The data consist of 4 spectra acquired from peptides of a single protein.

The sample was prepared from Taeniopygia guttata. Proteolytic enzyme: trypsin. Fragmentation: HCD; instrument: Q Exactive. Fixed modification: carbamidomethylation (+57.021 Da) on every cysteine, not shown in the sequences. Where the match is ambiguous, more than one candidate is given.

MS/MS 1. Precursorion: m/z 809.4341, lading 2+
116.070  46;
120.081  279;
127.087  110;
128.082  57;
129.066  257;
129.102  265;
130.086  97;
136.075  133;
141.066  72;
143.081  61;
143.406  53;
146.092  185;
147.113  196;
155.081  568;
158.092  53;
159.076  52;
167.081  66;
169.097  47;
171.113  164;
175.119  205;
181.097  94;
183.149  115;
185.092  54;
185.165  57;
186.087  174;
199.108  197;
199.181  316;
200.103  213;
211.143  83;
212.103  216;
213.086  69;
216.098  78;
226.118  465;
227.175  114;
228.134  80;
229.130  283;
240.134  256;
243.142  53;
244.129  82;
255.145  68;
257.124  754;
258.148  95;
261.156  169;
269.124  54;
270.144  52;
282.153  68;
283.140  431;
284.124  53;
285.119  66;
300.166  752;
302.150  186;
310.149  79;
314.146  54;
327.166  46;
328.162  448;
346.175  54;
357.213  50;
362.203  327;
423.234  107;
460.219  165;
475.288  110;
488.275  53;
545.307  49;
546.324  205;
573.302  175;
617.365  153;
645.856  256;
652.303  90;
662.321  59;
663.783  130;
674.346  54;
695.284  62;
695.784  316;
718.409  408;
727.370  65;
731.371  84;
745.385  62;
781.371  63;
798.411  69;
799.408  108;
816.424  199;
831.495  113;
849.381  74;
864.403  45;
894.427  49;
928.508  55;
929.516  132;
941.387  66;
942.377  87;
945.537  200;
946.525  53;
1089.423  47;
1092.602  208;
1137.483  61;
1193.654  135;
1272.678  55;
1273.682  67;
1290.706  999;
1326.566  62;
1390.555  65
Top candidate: GAAGAPTFNITAAITNK
Match confidence: 99%
Matched peaks: 120.08 -> immonium F, 129.07 -> b2+, 129.10 -> y1-H2O+, 130.09 -> y1-NH3+, 147.11 -> y1+, 200.10 -> b3+, 226.12 -> int(GAP), 229.13 -> a4+, 244.13 -> y2-NH3+, 257.12 -> b4+, 261.16 -> y2+, 270.14 -> int(APT), 300.17 -> a5+, 310.15 -> b5-H2O+, 327.17 -> int(GAPT), 328.16 -> b5+, 346.18 -> int(PTF), 357.21 -> int(ITAA), 362.20 -> y3+, 460.22 -> int(PTFN), 475.29 -> y4+, 546.32 -> y5+, 573.30 -> int(PTFNI), 617.37 -> y6+, 645.86 -> y12++, 674.35 -> int(PTFNIT), 718.41 -> y7+, 831.50 -> y8+, 928.51 -> y9-NH3+, 945.54 -> y9+, 1092.60 -> y10+, 1193.65 -> y11+, 1273.68 -> y12-NH3+, 1290.71 -> y12+

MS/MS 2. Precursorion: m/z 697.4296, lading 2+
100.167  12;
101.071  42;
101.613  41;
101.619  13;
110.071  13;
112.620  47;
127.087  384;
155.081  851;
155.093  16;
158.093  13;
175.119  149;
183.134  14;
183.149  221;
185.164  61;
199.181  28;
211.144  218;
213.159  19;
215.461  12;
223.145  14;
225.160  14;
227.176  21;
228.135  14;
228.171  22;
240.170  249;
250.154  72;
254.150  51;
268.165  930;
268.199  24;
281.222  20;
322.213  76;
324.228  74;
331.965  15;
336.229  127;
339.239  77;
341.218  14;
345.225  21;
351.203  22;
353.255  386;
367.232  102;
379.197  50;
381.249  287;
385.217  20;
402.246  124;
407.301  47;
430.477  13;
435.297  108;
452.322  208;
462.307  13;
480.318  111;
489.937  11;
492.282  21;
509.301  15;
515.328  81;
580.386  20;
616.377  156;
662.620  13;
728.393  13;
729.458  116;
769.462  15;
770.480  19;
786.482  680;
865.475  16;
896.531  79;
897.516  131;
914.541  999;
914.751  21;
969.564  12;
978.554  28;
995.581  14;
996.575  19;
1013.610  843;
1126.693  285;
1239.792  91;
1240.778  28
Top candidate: GPLLVQGLTLGGLR
Match confidence: 99%
Matched peaks: 101.07 -> immonium Q, 127.09 -> a2+, 155.08 -> b2+, 158.09 -> y1-NH3+, 175.12 -> y1+, 183.15 -> int(PL-CO), 185.16 -> int(LV-CO), 199.18 -> int(LL-CO), 211.14 -> int(PL), 213.16 -> int(LV), 227.18 -> int(LL), 228.14 -> int(VQ), 240.17 -> a3+, 250.15 -> b3-H2O+, 268.17 -> b3+, 324.23 -> int(PLL), 341.22 -> int(LVQ), 345.23 -> y3+, 353.26 -> a4+, 381.25 -> b4+, 385.22 -> y4-NH3+, 402.25 -> y4+, 452.32 -> a5+, 462.31 -> b5-H2O+, 480.32 -> b5+, 515.33 -> y5+, 616.38 -> y6+, 729.46 -> y7+, 769.46 -> y8-NH3+, 786.48 -> y8+, 896.53 -> y9-H2O+, 897.52 -> y9-NH3+, 914.54 -> y9+, 996.58 -> y10-NH3+, 1013.61 -> y10+, 1126.69 -> y11+

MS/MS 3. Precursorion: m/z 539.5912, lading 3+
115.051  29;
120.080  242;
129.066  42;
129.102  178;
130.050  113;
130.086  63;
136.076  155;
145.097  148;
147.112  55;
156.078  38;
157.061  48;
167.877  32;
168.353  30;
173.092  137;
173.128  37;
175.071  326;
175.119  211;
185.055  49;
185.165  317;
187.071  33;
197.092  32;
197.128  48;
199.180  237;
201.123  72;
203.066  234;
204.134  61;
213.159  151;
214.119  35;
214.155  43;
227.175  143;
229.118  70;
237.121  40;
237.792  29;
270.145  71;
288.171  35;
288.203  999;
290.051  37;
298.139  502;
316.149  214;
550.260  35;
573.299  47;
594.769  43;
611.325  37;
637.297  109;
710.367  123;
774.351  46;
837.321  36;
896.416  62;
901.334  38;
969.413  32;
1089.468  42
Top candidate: DSLLVEGEHSM[+15.9949]DLR
Match confidence: 99%
Matched peaks: 173.13 -> int(SL-CO), 175.07 -> a2+, 175.12 -> y1+, 185.06 -> b2-H2O+, 185.17 -> int(LV-CO), 187.07 -> int(EG), 199.18 -> int(LL-CO), 201.12 -> int(SL), 203.07 -> b2+, 213.16 -> int(LV), 227.18 -> int(LL), 229.12 -> int(VE), 288.20 -> y2+, 298.14 -> b3-H2O+, 316.15 -> b3+, 550.26 -> y4+, 573.30 -> y5-CH4SO+, 594.77 -> y10++, 637.30 -> y5+, 774.35 -> y6+, 896.42 -> y8-CH4SO+, 1089.47 -> y9+

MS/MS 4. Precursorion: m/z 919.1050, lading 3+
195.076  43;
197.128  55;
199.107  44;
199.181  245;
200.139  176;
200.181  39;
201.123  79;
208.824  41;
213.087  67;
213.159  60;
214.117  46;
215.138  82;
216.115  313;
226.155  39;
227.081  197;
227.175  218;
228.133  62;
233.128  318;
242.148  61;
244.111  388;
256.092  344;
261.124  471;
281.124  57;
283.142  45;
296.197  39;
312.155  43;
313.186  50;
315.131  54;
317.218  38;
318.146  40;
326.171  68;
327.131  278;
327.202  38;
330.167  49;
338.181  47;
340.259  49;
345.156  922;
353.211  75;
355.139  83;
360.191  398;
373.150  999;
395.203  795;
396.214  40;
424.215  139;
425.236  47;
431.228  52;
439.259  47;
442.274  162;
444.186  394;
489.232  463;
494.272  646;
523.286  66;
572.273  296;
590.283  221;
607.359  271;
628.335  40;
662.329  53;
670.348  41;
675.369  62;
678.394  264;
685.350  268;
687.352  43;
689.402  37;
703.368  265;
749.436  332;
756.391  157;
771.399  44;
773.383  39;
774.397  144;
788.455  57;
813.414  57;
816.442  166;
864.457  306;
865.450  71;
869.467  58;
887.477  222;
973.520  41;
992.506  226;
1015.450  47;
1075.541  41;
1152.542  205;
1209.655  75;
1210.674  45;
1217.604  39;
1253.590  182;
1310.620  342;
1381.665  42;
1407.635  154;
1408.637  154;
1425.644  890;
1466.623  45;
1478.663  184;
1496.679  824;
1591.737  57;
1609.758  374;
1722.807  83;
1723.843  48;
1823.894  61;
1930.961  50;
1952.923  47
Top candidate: [+42.0106]-SGWAPYVETLLADGTCQDAAIVGYR
Match confidence: 99%
Matched peaks: 197.13 -> int(TL-H2O), 199.18 -> int(LL-CO), 213.16 -> int(IV), 215.14 -> int(TL), 227.18 -> int(LL), 233.13 -> int(PY-CO), 261.12 -> int(PY), 312.16 -> int(VET-H2O), 315.13 -> int(QDA), 330.17 -> int(VET), 338.18 -> y2+, 345.16 -> a3+, 355.14 -> b3-H2O+, 360.19 -> int(PYV), 373.15 -> b3+, 395.20 -> y3+, 424.22 -> y8-NH3++, 431.23 -> int(APYV), 444.19 -> b4+, 489.23 -> int(PYVE), 494.27 -> y4+, 590.28 -> int(PYVET), 607.36 -> y5+, 678.39 -> y6+, 703.37 -> int(PYVETL), 749.44 -> y7+, 864.46 -> y8+, 992.51 -> y9+, 1015.45 -> b9-H2O+, 1152.54 -> y10+, 1253.59 -> y11+, 1310.62 -> y12+, 1407.64 -> y13-H2O+, 1408.64 -> y13-H2O+ isotope, 1425.64 -> y13+, 1478.66 -> y14-H2O+, 1496.68 -> y14+, 1591.74 -> y15-H2O+, 1609.76 -> y15+, 1823.89 -> y17+, 1952.92 -> y18+

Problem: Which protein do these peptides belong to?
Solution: Profilin (PFN1, A0A674GL26).

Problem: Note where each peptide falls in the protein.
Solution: SGWAPYVETLLADGTCQDAAIVGYR (2-26), GPLLVQGLTLGGLR (57-70), DSLLVEGEHSMDLR (76-89), GAAGAPTFNITAAITNK (92-108).

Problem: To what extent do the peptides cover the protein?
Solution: The covered part amounts to 70 of 140 residues (50%).